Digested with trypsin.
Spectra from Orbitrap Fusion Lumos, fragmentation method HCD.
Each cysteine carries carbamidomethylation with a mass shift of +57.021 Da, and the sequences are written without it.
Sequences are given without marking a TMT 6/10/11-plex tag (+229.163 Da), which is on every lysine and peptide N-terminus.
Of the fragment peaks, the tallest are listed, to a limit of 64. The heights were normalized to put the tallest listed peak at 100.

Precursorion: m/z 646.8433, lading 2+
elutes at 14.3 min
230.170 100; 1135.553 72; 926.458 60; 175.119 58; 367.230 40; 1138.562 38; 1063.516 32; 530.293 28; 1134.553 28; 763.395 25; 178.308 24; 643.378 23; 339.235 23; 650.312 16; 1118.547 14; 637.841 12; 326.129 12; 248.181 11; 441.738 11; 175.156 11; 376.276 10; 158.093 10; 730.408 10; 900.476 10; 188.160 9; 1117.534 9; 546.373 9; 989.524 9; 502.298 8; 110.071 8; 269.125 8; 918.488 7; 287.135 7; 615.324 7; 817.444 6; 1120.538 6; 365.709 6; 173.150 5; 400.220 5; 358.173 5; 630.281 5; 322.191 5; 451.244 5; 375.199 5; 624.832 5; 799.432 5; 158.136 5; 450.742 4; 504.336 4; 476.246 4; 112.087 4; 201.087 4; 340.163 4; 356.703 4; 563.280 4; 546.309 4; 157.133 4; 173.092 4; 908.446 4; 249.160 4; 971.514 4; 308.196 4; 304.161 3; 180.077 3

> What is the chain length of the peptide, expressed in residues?
Its length is 9 residues.

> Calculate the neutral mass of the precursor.
It comes to 1291.672 Da, via (m/z − 1.00728) × 2.

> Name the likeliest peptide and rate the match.
HYISSTAER
ID confidence: 0.99

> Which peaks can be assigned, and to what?
Imm-H 110.071
Imm-R-NH3 112.087
y1-NH3 158.093
internal TA 173.092
y1 175.119
internal AE 201.087
tag ion 230.170
y2-NH3 287.135
y2 304.161
a1 339.235
b4-H2O^2 356.703
y3-NH3 358.173
b4^2 365.709
b1 367.230
y3 375.199
b5-H2O^2 400.220
b6-H2O^2 450.742
y4 476.246
a2 502.298
b2 530.293
y5 563.280
precursor-H2O^2 637.841
b3 643.378
y6 650.312
b4 730.408
y7 763.395
b5-H2O 799.432
b5 817.444
b6-H2O 900.476
y8-H2O 908.446
b6 918.488
y8 926.458
b7-H2O 971.514
b7 989.524

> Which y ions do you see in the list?
y1, y2, y3, y4, y5, y6, y7 and y8.